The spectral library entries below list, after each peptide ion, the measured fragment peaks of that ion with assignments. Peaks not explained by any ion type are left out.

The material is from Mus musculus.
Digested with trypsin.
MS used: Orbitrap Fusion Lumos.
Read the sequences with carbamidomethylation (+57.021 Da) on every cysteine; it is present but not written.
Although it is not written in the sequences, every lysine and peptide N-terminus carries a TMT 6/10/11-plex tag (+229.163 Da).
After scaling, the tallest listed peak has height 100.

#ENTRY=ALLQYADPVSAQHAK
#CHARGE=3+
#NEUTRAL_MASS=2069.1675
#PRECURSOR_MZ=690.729
(101.071 5) immonium Q;
(110.071 17) immonium H;
(136.075 23) immonium Y;
(169.133 17) int. PV-CO;
(197.127 7) int. PV;
(230.169 50) intact tag;
(235.107 7) int. YA;
(266.149 8) int. PVS-H2O;
(273.211 7) a1;
(284.160 11) int. PVS;
(292.688 21) y3^2;
(301.206 22) b1;
(350.133 10) int. YAD;
(355.196 5) int. PVSA;
(376.275 50) y1;
(386.296 5) a2;
(414.290 42) b2;
(427.240 8) y6-NH3^2;
(435.752 18) y6^2;
(447.311 83) y2;
(499.380 6) a3;
(527.374 45) b3;
(533.813 30) y8^2;
(584.370 43) y3;
(627.439 8) a4;
(655.432 79) b4;
(694.418 15) y4-H2O;
(695.401 5) y4-NH3;
(712.428 9) y4;
(783.465 14) y5;
(790.500 4) a5;
(818.496 23) b5;
(870.497 21) y6;
(889.531 16) b6;
(1004.558 100) b7;
(1066.619 18) y8;
(1200.682 5) b9
Reliability: secure

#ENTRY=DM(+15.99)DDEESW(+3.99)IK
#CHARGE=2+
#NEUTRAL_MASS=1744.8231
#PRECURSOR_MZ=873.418
(230.170 31) intact tag;
(317.202 14) a1;
(345.197 17) b1;
(376.275 28) y1;
(489.359 8) y2;
(543.261 15) b3-CH4SO;
(658.288 25) b4-CH4SO;
(662.407 10) y3-NH3;
(679.433 5) y3;
(722.286 2) b4;
(766.465 12) y4;
(787.330 8) b5-CH4SO;
(841.419 100) precursor-CH4SO^2;
(851.328 2) b5;
(895.508 5) y5;
(916.372 9) b6-CH4SO;
(1024.550 8) y6;
(1139.576 8) y7;
(1193.478 12) b8-CH4SO;
(1254.600 4) y8;
(1257.479 2) b8;
(1306.560 6) b9-CH4SO;
(1337.638 5) y9-CH4SO
Reliability: probable